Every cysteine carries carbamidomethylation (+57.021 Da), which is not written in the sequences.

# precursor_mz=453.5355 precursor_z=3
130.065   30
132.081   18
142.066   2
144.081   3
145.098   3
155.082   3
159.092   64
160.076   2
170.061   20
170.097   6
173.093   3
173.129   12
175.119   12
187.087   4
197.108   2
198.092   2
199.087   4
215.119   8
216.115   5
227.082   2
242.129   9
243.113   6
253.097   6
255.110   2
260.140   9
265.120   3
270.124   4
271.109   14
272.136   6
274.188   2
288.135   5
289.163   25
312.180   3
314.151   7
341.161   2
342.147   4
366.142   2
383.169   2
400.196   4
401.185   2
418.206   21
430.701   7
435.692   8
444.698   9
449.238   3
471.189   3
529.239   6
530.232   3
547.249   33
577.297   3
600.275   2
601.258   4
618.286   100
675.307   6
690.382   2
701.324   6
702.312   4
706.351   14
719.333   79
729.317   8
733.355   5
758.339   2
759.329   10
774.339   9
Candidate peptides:
  SCEYELQHHR, probability 0.90
Intensity explained: 3% | Measured neutral mass: 1357.585 Da
Peak identities: {"y1": 175.119, "y2": 312.180, "y3": 449.238, "y4": 577.297, "y5": 690.382}
Probable second peptide in the scan: WTAEENR (2+, m/z 453.21): b2 288.135, y2 289.163, y3 418.206, y4 547.249, y5 618.286, y6 719.333

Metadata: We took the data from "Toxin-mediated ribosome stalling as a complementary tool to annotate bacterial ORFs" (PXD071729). In terms of species, the sample is from Mycobacterium tuberculosis H37Rv. The sample was digested using trypsin. Instrument: Orbitrap Eclipse.